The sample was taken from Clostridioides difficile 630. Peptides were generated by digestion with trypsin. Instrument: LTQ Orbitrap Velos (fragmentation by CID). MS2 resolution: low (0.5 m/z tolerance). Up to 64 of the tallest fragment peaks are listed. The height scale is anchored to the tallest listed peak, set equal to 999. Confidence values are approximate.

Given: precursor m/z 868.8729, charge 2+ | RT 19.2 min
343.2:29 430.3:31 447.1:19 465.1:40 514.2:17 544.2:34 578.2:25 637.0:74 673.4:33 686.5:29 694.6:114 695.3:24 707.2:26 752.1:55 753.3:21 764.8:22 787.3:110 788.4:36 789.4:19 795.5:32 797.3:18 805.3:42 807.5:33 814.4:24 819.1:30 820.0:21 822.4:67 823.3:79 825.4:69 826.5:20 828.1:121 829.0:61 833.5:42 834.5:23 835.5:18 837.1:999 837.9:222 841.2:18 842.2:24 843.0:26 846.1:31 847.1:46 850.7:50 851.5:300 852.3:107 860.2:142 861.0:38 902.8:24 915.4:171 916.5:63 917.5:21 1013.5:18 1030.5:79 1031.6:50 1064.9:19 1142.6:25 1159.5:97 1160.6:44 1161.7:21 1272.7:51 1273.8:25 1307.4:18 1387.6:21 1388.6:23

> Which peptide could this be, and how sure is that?
#1 M[Oxidation]SDDIEDKNENSPAR, 0.99

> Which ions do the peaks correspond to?
343.2 = y3; 430.3 = y4; 447.1 = b4-H2O; 465.1 = b4; 544.2 = y5; 578.2 = b5; 673.4 = y6; 694.6 = y12^2; 707.2 = b6; 787.3 = y7; 788.4 = y7 M+1; 795.5 = y14^2; 822.4 = b7; 915.4 = y8; 916.5 = y8 M+1; 1030.5 = y9; 1031.6 = y9 M+1; 1159.5 = y10; 1160.6 = y10 M+1; 1272.7 = y11; 1273.8 = y11 M+1; 1307.4 = b11; 1387.6 = y12

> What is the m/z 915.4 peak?
The identity of the m/z 915.4 peak is y8: the last 8 residues (KNENSPAR), charge 1+.

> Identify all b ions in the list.
b4, b5, b6, b7 and b11.

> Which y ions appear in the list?
y3, y4, y5, y6, y7, y8, y9, y10, y11, y12 and y14.